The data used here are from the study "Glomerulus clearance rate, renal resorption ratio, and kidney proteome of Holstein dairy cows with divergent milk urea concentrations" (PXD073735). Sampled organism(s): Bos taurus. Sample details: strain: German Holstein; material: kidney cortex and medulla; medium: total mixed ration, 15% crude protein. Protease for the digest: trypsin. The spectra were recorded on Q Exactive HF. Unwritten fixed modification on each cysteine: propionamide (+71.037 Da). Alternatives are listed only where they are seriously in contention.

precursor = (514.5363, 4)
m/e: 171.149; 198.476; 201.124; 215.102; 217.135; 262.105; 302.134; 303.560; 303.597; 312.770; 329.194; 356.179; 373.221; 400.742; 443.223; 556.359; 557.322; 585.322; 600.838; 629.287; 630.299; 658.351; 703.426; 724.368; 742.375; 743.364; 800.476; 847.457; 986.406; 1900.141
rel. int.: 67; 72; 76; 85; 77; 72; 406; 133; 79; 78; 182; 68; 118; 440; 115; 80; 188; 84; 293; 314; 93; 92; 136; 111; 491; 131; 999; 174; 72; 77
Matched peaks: 329.194 y3 +PGR, 556.359 y5 +KV, 703.426 y6 +F, 800.476 y7 +P, 400.742 y7^2, 557.322 y10^2 +DVV, 600.838 y11^2 +S, 443.223 b4, 629.287 b6 +EG, 742.375 b7 +L, 724.368 b7-18, 201.124 internal LS, 215.102 internal DV, 302.134 internal SDV, 373.221 internal PFK
Proposed sequence: KAQDEGLLSDVVPFKVPGR [99%]
Modifications: none; Formula: C92H151N25O28; Mass error: +0.0 ppm; Backbone bonds with an ion: 9 of 18; Source protein: Trifunctional enzyme subunit beta, mitochondrial (HADHB, O46629); Species: Bos taurus; Stretches of unproven order: K1-D4, E5-G6, D10-V12, K15-V16, P17-R19